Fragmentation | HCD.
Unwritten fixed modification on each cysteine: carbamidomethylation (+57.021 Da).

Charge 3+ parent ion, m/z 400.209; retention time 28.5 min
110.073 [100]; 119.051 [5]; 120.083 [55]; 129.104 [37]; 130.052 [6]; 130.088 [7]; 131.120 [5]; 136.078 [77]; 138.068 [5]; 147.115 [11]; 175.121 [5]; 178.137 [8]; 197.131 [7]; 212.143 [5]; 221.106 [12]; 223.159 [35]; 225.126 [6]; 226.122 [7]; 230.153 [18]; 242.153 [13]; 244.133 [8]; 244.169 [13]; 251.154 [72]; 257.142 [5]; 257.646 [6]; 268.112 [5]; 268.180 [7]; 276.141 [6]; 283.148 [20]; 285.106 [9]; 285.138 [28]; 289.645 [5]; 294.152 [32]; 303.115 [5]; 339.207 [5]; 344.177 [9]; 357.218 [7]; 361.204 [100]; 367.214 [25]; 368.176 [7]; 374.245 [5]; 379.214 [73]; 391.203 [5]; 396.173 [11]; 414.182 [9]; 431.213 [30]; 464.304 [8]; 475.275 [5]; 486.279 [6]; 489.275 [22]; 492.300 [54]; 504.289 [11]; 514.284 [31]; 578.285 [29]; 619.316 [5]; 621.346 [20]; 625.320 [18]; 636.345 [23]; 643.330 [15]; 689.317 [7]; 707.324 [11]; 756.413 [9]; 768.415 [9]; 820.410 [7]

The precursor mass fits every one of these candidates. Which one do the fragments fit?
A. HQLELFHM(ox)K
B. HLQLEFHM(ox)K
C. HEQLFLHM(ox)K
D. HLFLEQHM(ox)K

HLQLEFHM(ox)K, option B. Series b and y, matched ions: 9 for A, 12 for B, 4 for C and 5 for D.

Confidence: 99%
Fragment ions:
- 110.073: imm(H)
- 120.083: imm(F)
- 129.104: y1-H2O
- 130.088: y1-NH3
- 147.115: y1
- 223.159: a2
- 230.153: y2-CH4SO
- 242.153: int. LQ
- 251.154: b2
- 257.142: int. FH-CO
- 257.646: y4-CH4SO++
- 276.141: y2-H2O
- 285.106: int. HM(ox)
- 285.138: int. FH
- 289.645: y4++
- 294.152: y2
- 361.204: b3-H2O
- 367.214: y3-CH4SO
- 379.214: b3
- 414.182: y3-NH3
- 431.213: y3
- 464.304: a4
- 475.275: b4-NH3
- 492.300: b4
- 514.284: y4-CH4SO
- 578.285: y4
- 621.346: b5
- 643.330: y5-CH4SO
- 689.317: y5-H2O
- 707.324: y5
- 756.413: y6-CH4SO
- 768.415: b6
- 820.410: y6